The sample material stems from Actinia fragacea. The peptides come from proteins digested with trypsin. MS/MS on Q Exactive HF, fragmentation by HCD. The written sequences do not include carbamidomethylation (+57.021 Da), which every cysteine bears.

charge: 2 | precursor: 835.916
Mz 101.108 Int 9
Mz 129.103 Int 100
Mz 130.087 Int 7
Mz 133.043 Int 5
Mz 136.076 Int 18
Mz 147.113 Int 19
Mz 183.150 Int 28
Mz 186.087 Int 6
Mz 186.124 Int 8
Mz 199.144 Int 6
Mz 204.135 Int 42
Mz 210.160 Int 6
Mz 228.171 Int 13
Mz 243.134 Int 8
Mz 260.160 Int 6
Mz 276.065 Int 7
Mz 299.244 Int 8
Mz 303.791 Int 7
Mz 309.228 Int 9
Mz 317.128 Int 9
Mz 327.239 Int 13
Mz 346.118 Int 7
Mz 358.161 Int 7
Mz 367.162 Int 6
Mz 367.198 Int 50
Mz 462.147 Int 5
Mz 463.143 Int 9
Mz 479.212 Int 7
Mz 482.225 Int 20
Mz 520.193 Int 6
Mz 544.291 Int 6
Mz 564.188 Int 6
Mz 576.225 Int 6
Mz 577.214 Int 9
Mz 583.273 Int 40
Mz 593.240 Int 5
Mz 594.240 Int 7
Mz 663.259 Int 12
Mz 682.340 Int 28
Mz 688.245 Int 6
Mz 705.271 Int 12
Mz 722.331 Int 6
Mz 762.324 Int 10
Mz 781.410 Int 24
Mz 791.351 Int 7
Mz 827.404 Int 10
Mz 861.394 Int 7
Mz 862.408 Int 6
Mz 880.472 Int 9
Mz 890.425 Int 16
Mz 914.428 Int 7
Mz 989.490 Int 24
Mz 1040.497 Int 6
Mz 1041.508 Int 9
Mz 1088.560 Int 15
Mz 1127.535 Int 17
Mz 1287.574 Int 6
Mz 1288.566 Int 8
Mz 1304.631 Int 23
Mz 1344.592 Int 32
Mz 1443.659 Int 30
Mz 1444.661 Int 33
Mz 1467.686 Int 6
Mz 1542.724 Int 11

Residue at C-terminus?
Lysine [K].

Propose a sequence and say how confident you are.
KVVGCSCVVVTDYGK
Confidence: very high

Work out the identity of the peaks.
* 101.108 = a1
* 129.103 = y1-H2O
* 130.087 = y1-NH3
* 133.043 = imm. C(cam)
* 136.076 = imm. Y
* 147.113 = y1
* 186.124 = y2-H2O
* 199.144 = internal VV
* 204.135 = y2
* 210.160 = b2-H2O
* 228.171 = b2
* 299.244 = a3
* 309.228 = b3-H2O
* 317.128 = internal VGC
* 327.239 = b3
* 367.198 = y3
* 479.212 = internal VTDY
* 482.225 = y4
* 544.291 = b5
* 583.273 = y5
* 682.340 = y6
* 722.331 = y13++
* 781.410 = y7
* 791.351 = b7
* 827.404 = parent-NH3++
* 880.472 = y8
* 890.425 = b8
* 989.490 = b9
* 1040.497 = y9
* 1088.560 = b10
* 1127.535 = y10
* 1287.574 = y11
* 1288.566 = y11 13C
* 1304.631 = b12
* 1344.592 = y12
* 1443.659 = y13
* 1444.661 = y13 13C
* 1467.686 = b13
* 1542.724 = y14

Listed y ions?
y1, y2, y3, y4, y5, y6, y7, y8, y9, y10, y11, y12, y13 and y14.

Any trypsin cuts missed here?
Yes: after K1 (1 in all).

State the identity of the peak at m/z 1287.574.
m/z: 1287.574 | Ion: y11 | Description: the last 11 residues (CSCVVVTDYGK), charge 1+